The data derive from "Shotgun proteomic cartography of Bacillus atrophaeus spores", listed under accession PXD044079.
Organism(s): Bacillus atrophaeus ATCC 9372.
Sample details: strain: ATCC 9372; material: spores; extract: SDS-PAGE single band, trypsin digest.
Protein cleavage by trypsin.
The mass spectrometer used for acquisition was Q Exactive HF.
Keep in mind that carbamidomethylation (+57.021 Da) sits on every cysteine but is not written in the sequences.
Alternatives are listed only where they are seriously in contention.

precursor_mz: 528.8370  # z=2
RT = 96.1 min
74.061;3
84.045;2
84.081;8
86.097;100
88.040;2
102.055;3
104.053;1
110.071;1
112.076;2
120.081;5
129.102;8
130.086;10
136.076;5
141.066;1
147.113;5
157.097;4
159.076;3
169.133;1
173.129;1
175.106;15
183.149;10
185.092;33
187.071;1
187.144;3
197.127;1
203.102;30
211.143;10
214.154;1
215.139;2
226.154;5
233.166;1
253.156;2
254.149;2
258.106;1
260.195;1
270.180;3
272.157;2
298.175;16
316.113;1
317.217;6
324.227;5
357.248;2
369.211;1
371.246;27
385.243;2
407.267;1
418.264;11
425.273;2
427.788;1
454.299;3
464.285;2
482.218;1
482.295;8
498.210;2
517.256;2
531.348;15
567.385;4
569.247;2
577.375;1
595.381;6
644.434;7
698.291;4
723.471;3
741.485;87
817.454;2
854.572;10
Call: TTIPILTGIK
Confidence: confident, 99%
PTMs: none
Chemical formula: C49H89N11O14
Precursor error: +0.4 ppm
Explained intensity: 87%
Backbone bonds with an ion: 8 of 9
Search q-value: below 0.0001
Marked peaks: [(74.061, "a1"), (84.081, "immonium K-NH3"), (86.097, "immonium L/I"), (129.102, "y1-H2O"), (130.086, "y1-NH3"), (141.066, "int. TG-H2O"), (147.113, "y1"), (159.076, "int. TG"), (175.106, "a2"), (183.149, "int. IP-CO"), (185.092, "b2-H2O"), (187.144, "int. TI-CO"), (197.127, "int. TI-H2O"), (203.102, "b2"), (211.143, "int. IP"), (215.139, "int. TI"), (254.149, "int. LTG-H2O"), (260.195, "y2"), (272.157, "int. LTG"), (298.175, "b3-H2O"), (317.217, "y3"), (324.227, "int. IPI"), (371.246, "y7^2"), (385.243, "int. ILTG"), (418.264, "y4"), (425.273, "int. TIPI"), (427.788, "y8^2"), (482.295, "int. PILTG"), (531.348, "y5"), (595.381, "int. PILTGI"), (644.434, "y6"), (723.471, "y7-H2O"), (741.485, "y7"), (854.572, "y8")]